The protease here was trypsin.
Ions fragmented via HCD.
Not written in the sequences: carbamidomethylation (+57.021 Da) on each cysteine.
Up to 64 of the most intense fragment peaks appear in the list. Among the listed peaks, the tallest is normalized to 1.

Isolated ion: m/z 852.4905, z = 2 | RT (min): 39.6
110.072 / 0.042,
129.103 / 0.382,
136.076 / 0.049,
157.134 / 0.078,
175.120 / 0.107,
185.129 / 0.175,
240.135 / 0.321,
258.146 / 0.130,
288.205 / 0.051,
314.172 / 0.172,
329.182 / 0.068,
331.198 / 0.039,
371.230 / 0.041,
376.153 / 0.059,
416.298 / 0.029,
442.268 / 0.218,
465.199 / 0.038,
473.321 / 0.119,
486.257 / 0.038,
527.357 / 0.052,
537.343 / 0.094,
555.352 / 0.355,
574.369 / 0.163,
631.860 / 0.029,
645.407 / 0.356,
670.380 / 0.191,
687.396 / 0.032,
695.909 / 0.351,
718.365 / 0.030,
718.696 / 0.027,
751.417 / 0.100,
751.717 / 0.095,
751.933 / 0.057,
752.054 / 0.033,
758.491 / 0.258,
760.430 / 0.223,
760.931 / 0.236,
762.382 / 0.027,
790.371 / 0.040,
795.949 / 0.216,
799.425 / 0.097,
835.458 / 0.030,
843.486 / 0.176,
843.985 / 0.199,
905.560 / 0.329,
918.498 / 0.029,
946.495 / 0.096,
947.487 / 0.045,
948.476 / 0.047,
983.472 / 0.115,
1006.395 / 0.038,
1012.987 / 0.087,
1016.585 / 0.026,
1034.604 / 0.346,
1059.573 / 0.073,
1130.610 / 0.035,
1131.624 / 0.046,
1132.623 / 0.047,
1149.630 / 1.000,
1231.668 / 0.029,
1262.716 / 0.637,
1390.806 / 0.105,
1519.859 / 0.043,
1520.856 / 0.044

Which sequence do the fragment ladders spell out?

The precursor m/z of 852.4905 at charge 2+ translates to a neutral mass of 1702.966 Da.

y ladder, starting at 19.018 for water plus a proton, read from the C-terminus:
y1 175.120: +156.102 = R
y2 288.205: +113.085 = L/I
y3 416.298: +128.093 = K
y4 473.321: +57.023 = G
y5 574.369: +101.048 = T
y6 645.407: +71.038 = A
y7 758.491: +113.084 = L/I
y8 905.560: +147.069 = F
y9 1034.604: +129.044 = E
y10 1149.630: +115.026 = D
y11 1262.716: +113.086 = L/I
y12 1390.806: +128.090 = K
y13 1519.859: +129.053 = E
Difference between MH+ and the last y ion: 184.11 = tentatively A + L/I, order unknown

b series (read from the N-terminus; start 1.007, a proton):
b2 185.129: +184.122 = tentatively A + L/I, order unknown
b3 314.172: +129.043 = E
b4 442.268: +128.096 = K
b5 555.352: +113.084 = L/I
b6 670.380: +115.028 = D
b7 799.425: +129.045 = E
b8 946.495: +147.070 = F
b9 1059.573: +113.078 = L/I
b10 1130.610: +71.037 = A
b11 1231.668: +101.058 = T

These singly charged ions give only part of the sequence: <184.122>EKLDEFLATGKLR. L is written for L/I.

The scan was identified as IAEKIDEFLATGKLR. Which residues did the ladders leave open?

The gap of 184.122 is IA, calculated 184.121.
Its calculated mass is 1702.962 Da, and the precursor gives 1702.966.

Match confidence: secure
Fragment assignments: y1 (175.120) | y2 (288.205) | y3 (416.298) | y4 (473.321) | y5 (574.369) | y6 (645.407) | y7 (758.491) | y8 (905.560) | y9 (1034.604) | y10 (1149.630) | y11 (1262.716) | y11++ (631.860) | y12 (1390.806) | y12++ (695.909) | y13 (1519.859) | y13++ (760.430) | y14++ (795.949) | b2 (185.129) | b3 (314.172) | b4 (442.268) | b5 (555.352) | b6 (670.380) | b7 (799.425) | b8 (946.495) | b9 (1059.573) | b10 (1130.610) | b11 (1231.668) | y9-H2O (1016.585) | y10-H2O (1131.624) | y12-NH3++ (687.396) | b5-H2O (537.343) | a2 (157.134) | a5 (527.357) | a8 (918.498) | parent-H2O++ (843.486) | parent-NH3++ (843.985) | int EK-H2O (240.135) | int EK (258.146) | int AEK (329.182) | int EKI (371.230) | int EKID (486.257) | y13++ isotope (760.931) | y10-H2O isotope (1132.623) | y13 isotope (1520.856)